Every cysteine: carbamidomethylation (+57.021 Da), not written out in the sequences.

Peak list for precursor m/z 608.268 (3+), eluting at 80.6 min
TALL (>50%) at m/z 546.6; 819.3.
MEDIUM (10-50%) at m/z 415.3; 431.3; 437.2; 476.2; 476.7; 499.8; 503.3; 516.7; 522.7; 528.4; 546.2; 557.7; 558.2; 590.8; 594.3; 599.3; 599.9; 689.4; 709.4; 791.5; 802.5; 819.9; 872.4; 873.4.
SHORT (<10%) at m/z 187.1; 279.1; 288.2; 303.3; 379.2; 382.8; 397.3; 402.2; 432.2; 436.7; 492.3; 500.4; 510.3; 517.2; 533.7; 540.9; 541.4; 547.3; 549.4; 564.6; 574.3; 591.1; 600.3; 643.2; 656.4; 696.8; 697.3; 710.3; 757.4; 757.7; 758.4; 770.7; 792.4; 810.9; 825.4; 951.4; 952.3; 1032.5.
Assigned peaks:
| m/z | ion |
|---|---|
| 303.3 | y2 |
| 431.3 | y3 |
| 594.3 | y4 |
| 709.4 | y5 |
| 872.4 | y6 |
| 436.7 | y6++ |
| 1032.5 | y7 |
| 516.7 | y7++ |
| 819.3 | y12++ |
| 546.6 | y12+++ |
| 187.1 | b2 |
| 492.3 | b5 |
| 791.5 | b7 |
| 951.4 | b8 |
| 476.2 | b8++ |
| 557.7 | b9++ |
| 696.8 | b11++ |
| 432.2 | y3 isotope |
| 710.3 | y5 isotope |
First choice: DAPAHWLCYDYQQR
Estimated probability: 0.99
PTMs: only the fixed ones; Calculated mass: 1821.7893 Da; Intensity explained: 47%; Backbone bonds with an ion: 8 of 13; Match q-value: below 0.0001; From protein: SAM domain-containing protein (AB1Y20_010210, A0AB34K6Q6); Organism: Prymnesium parvum

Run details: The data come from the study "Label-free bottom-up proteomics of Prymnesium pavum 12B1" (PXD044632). Sample species: Prymnesium parvum. Conditions of this sample: strain: 12B1; material: lyophilized cell pellet; extract: tryptic peptides (urea/SDS lysate). Peptides were produced with trypsin as the protease. Run on Orbitrap Fusion, fragmented with CID. Fragment masses are of low resolution, good to about 0.5 m/z.